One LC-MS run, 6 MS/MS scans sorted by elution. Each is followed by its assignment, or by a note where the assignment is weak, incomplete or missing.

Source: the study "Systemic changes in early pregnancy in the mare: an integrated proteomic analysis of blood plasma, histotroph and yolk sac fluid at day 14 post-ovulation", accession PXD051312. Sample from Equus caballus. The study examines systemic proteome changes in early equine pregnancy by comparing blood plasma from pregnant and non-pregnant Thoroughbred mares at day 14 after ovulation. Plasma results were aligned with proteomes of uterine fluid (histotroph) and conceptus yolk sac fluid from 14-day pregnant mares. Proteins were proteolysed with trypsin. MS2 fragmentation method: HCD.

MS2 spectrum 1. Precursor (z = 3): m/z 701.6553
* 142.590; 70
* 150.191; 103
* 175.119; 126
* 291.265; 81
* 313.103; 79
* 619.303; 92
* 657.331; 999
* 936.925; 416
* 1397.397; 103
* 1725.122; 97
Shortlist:
  TQGSGDQDPQEAQRESAAAR as its M+1 isotope - tentative, 60%
Peaks accounted for: y1+ = 175.12, y12++ = 657.33, y18++ = 936.93

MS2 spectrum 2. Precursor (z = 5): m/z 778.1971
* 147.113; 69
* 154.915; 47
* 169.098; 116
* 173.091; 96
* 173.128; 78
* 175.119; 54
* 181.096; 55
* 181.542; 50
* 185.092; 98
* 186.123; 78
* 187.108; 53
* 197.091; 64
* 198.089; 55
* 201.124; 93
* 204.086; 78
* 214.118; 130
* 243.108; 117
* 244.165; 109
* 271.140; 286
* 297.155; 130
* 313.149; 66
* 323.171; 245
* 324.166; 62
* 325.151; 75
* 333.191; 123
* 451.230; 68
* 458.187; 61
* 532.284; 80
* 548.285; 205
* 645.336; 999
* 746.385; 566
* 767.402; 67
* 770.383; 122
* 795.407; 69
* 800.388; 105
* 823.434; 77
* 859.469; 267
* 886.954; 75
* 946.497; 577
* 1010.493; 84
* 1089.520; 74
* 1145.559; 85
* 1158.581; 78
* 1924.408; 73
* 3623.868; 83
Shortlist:
  VNGAATTQGVQTTKPSKQSN[Deamidated]GKYAASSYLSLTPSQWK as its M+1 isotope - leaning, 80%
  VNGAATTQGVQ[Deamidated]TTKPSKQSNGKYAASSYLSLTPSQWK as its M+1 isotope - doubtful, 5%
Peaks accounted for under the best match: y1+ = 147.11, internal AT = 173.09, internal LS-CO = 173.13, internal PS = 185.09, a2+ = 186.12, b2-NH3+ = 197.09, internal LS = 201.12, b2+ = 214.12, internal NGA = 243.11, b3+ = 271.14, internal PSQ = 313.15, y5++ = 323.17, b4-H2O+ = 324.17, b4-NH3+ = 325.15, y2+ = 333.19, y4+ = 548.29, y5+ = 645.34, y6+ = 746.39, b9+ = 800.39, y7+ = 859.47, y8+ = 946.50, b11-NH3+ = 1010.49, y32+++ = 1158.58

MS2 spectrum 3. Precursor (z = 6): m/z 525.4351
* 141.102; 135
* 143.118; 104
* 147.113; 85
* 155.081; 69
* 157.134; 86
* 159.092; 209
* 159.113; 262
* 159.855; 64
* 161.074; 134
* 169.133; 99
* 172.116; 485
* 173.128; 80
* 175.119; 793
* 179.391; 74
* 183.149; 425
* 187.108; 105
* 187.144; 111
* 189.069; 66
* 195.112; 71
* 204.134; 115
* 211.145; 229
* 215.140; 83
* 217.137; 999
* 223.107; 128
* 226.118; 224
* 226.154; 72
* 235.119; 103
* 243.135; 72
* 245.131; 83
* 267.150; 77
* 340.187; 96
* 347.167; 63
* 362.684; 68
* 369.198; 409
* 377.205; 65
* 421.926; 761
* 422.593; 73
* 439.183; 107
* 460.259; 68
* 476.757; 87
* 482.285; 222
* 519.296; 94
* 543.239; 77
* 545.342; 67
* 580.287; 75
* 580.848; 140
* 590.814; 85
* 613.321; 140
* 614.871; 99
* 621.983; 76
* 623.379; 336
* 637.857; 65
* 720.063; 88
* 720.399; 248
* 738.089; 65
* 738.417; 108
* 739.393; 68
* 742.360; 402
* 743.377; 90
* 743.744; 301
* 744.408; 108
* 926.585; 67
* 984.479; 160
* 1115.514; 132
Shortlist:
  GMEDKDGLKPIIDKPPEDSQPLEMLGHR as its M+2 isotope - fairly confident, 90%
Peaks accounted for: a2+ = 161.07, y1+ = 175.12, b2+ = 189.07, internal PLE = 340.19, y6-H2O++ = 362.68, y3+ = 369.20, internal PPED = 439.18, y8++ = 476.76, y4+ = 482.29, y5+ = 613.32, b17+++ = 621.98, y6+ = 742.36

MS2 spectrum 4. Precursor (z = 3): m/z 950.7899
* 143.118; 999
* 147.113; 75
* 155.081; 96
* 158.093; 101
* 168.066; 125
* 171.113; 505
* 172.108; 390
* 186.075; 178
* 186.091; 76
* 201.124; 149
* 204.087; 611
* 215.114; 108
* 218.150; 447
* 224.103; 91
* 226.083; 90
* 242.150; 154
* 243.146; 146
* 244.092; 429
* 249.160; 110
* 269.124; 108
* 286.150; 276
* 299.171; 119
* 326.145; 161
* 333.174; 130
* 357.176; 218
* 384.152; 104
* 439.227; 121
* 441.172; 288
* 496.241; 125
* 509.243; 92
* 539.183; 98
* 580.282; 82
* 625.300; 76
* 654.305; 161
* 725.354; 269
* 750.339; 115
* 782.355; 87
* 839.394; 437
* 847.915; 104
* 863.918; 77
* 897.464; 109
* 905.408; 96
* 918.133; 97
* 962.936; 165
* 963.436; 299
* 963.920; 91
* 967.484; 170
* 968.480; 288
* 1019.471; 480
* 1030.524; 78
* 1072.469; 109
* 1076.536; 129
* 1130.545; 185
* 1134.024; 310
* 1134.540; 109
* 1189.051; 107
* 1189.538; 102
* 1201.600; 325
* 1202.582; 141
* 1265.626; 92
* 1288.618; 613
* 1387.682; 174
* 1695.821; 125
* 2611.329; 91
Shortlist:
  GIAGRQ[Deamidated]DILDDSGYVSAYKNAGTYDAK as its M+1 isotope - leaning, 75%
  GIAGRQDILDDSGYVSAYKNAGTYDAK as its M+2 isotope - doubtful, 15%
The 1 Da shift has two readings: isotope or deamidation.
Peaks accounted for under the best match: a2+ = 143.12, y1+ = 147.11, b2+ = 171.11, y2-NH3+ = 201.12, y2+ = 218.15, b3+ = 242.15, internal KN = 243.15, internal RQ[Deamidated] = 286.15, b4+ = 299.17, y3+ = 333.17, y4+ = 496.24, y6+ = 654.31, y7+ = 725.35, y8+ = 839.39, y16++ = 847.92, y17++ = 905.41, y18++ = 962.94, y18++ isotope = 963.44, y9+ = 967.48, y9+ isotope = 968.48, y19++ = 1019.47, y10+ = 1130.55, y22-H2O++ = 1189.05, y22-NH3++ = 1189.54, y11+ = 1201.60, y12+ = 1288.62, y13+ = 1387.68

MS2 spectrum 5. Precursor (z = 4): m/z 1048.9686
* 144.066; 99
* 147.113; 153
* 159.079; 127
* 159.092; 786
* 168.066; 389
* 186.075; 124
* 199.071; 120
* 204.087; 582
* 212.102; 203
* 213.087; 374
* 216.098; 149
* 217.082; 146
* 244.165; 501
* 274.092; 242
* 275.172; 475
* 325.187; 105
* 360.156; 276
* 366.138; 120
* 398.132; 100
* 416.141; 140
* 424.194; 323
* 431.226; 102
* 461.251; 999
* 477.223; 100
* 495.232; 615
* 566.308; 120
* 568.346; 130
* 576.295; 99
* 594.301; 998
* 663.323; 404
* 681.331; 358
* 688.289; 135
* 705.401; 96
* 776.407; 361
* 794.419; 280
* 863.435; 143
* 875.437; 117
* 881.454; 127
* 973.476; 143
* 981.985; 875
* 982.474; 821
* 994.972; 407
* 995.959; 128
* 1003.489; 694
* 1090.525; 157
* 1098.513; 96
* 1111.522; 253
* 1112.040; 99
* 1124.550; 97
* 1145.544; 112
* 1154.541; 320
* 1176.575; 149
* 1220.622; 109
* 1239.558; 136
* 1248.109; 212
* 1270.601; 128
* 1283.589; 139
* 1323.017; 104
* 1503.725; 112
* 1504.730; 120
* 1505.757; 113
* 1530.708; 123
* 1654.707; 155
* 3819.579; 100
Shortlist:
  ASAGHAVSLSQDDGGADDWETDPDFVNDVSEKEQ[Deamidated]RWGAK as its M+2 isotope - leaning, 70%
  ASAGHAVSLSQDDGGADDWETDPDFVN[Deamidated]DVSEKEQRWGAK as its M+2 isotope - doubtful, 15%
Peaks accounted for under the best match: y1+ = 147.11, b2+ = 159.08, imm. W = 159.09, internal TD-H2O = 199.07, b3-H2O+ = 212.10, internal DP = 213.09, internal SQ = 216.10, internal TD = 217.08, y3+ = 275.17, internal PDF = 360.16, internal QDDG = 416.14, b5+ = 424.19, y4+ = 461.25, b6-H2O+ = 477.22, b6+ = 495.23, a7+ = 566.31, b7-H2O+ = 576.30, b7+ = 594.30, b8-H2O+ = 663.32, b8+ = 681.33, b9-H2O+ = 776.41, b9+ = 794.42, b10-H2O+ = 863.44, y7+ = 875.44, b10+ = 881.45, y17-NH3++ = 994.97, y17++ = 1003.49, y19++ = 1111.52, b13+ = 1239.56, y13-NH3+ = 1530.71, b18+ = 1654.71

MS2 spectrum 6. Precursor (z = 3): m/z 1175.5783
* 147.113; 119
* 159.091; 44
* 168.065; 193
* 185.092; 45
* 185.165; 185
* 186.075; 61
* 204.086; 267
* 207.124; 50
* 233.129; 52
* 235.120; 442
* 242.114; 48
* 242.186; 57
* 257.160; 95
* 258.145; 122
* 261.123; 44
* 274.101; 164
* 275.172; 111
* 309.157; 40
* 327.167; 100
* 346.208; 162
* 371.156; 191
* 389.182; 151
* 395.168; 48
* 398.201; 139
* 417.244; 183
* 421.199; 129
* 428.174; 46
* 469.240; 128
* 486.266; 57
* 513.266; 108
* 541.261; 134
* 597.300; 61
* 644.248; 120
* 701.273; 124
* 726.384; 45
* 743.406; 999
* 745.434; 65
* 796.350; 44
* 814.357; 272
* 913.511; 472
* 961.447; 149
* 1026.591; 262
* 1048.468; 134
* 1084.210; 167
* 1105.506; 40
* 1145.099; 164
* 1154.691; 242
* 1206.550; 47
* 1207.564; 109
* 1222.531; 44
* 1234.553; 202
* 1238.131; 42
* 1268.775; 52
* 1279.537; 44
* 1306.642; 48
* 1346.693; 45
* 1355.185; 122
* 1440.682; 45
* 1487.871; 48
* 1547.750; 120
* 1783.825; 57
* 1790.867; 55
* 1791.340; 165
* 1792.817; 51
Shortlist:
  TGDPSGEGLPHWPAFDQNEGYLKIGIPTQAAQK as its M+2 isotope - confident, 99%
Peaks accounted for: y1+ = 147.11, imm. W = 159.09, internal PS = 185.09, internal PH-CO = 207.12, internal PH = 235.12, internal PSG = 242.11, internal LK = 242.19, y2-H2O+ = 257.16, y2-NH3+ = 258.15, b3+ = 274.10, y2+ = 275.17, internal PTQ-H2O = 309.16, internal PTQ = 327.17, y3+ = 346.21, b4+ = 371.16, internal PTQA = 398.20, y4+ = 417.24, internal PHW = 421.20, internal PSGEG = 428.17, internal PTQAA = 469.24, internal PSGEGL = 541.26, internal PTQAAQ = 597.30, b7+ = 644.25, b8+ = 701.27, y7-NH3+ = 726.38, y7+ = 743.41, b9-H2O+ = 796.35, b9+ = 814.36, y9+ = 913.51, y10+ = 1026.59, b11+ = 1048.47, y21++ = 1145.10, y11+ = 1154.69, a12+ = 1206.55, a12+ isotope = 1207.56, b12+ = 1234.55, y22++ = 1238.13, y24-NH3++ = 1346.69, y24++ = 1355.19, y14+ = 1487.87, b17+ = 1792.82